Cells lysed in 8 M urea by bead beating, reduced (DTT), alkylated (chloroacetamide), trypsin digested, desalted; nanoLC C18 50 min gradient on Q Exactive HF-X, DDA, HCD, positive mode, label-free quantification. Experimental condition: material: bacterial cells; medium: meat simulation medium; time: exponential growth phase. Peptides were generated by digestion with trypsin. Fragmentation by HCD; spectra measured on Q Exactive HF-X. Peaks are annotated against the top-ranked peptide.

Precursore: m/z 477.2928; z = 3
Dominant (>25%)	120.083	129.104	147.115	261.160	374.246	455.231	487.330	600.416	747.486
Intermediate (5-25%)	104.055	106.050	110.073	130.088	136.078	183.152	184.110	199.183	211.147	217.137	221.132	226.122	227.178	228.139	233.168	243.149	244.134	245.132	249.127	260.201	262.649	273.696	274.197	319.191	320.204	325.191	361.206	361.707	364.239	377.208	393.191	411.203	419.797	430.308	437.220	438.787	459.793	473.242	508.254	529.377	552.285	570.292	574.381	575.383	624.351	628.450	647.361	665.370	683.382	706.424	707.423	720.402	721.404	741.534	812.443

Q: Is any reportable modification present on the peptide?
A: No, nothing to report.

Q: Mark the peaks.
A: immonium F at 120.083 | y1-H2O at 129.104 | y1-NH3 at 130.088 | y1 at 147.115 | PI-CO internal at 183.152 | LI-CO internal at 199.183 | PI internal at 211.147 | LI internal at 227.178 | IN internal at 228.139 | y2-H2O at 243.149 | y2-NH3 at 244.134 | y2 at 261.160 | y3 at 374.246 | b4-H2O at 455.231 | b4 at 473.242 | y4 at 487.330 | b5-H2O at 552.285 | b5 at 570.292 | y5 at 600.416 | b6-H2O at 665.370 | b6 at 683.382 | y6 at 747.486 | b7-H2O at 812.443

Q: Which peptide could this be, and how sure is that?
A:
  ENKTPIFLIINK, 0.99
Probable co-eluting peptide: NPLVVGILK, 2+, precursor 476.82. Ions: y2 at 260.201 | b3 at 325.191 | y4 at 430.308 | y5 at 529.377 | y6 at 628.450 | y7 at 741.534